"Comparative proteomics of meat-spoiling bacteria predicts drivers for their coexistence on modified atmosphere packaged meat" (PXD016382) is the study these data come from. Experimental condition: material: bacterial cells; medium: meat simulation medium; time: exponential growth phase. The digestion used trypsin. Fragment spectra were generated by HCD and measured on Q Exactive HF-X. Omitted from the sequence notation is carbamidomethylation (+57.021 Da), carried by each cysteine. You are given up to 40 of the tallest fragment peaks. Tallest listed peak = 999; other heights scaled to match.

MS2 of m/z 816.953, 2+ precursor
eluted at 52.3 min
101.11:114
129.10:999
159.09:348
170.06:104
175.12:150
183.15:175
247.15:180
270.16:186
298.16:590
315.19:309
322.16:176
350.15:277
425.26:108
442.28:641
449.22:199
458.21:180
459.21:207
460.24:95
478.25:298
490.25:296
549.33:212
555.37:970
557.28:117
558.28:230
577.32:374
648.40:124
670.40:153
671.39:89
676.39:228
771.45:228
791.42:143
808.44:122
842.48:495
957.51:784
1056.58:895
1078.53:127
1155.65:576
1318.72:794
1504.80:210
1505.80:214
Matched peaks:
y1 +R 175.12
y4 +PLG 442.28
y5 +I 555.37
y6 +D 670.40
y7 +T 771.45
y8 +A 842.48
y9 +D 957.51
y10 +V 1056.58
y11 +V 1155.65
y12 +Y 1318.72
y13 +W 1504.80
b2 +KW 315.19
b3 +Y 478.25
b4 +V 577.32
b5 +V 676.39
b6 +D 791.42
b9 +ATD 1078.53
y4-NH3 425.26
b2-NH3 298.16
b3-H2O 460.24
a1 101.11
a4 549.33
a5 648.40
parent-NH3++ 808.44
int(WY-CO) 322.16
int(WY) 350.15
int(WYV) 449.22
imm(W) 159.09
y13 iso1 1505.80
Possible identities:
- KWYVVDATDIPLGR (prob. 99%)
PTMs: none
Elemental formula: C76H117N19O21
Theoretical neutral mass: 1631.8671 Da
Cleavages seen: 11 of 13
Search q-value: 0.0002
Observed mass: 1631.891 Da
Residues whose order the peaks leave open: P11-G13